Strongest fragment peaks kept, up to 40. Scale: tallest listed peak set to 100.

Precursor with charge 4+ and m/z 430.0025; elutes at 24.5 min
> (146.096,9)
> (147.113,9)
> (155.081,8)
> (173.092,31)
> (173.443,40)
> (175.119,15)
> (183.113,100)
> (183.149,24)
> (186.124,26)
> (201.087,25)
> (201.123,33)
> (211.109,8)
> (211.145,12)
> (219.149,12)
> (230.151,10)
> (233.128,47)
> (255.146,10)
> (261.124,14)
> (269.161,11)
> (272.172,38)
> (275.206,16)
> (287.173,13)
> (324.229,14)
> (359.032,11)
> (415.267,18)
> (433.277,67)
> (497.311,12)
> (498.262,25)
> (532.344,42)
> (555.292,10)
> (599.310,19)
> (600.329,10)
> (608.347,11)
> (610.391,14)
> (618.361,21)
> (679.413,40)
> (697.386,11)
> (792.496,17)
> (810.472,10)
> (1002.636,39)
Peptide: EVAETGKPILFVGTKK
Confidence: 0.90
Mods: none | Molecular formula: C79H133N19O23 | Precursor error: -0.7 ppm | Protein: Small ribosomal subunit protein uS2 (rpsB, Q185S8) | Organism: Clostridioides difficile | Measured neutral mass: 1715.981 Da | Order not fixed by the main ion series: E1-K7, P8-I9, G13-T14
Matched peaks: y1 = 147.113 | a2 = 201.123 | b2-H2O = 211.109 | int TGK-H2O = 269.161 | y2 = 275.206 | int TGK = 287.173 | int PIL = 324.229 | y4-H2O = 415.267 | y4 = 433.277 | y5 = 532.344 | y6 = 679.413 | y7 = 792.496 | y9 = 1002.636

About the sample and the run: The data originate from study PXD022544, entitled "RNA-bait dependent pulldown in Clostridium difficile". The sample derives from Clostridioides difficile 630. Experimental condition: strain: 630; material: cell lysate; extract: RNA-bait pull-down eluate (streptavidin beads). The digesting enzyme was trypsin. Tandem mass spectra were obtained on Orbitrap Fusion by means of HCD fragmentation.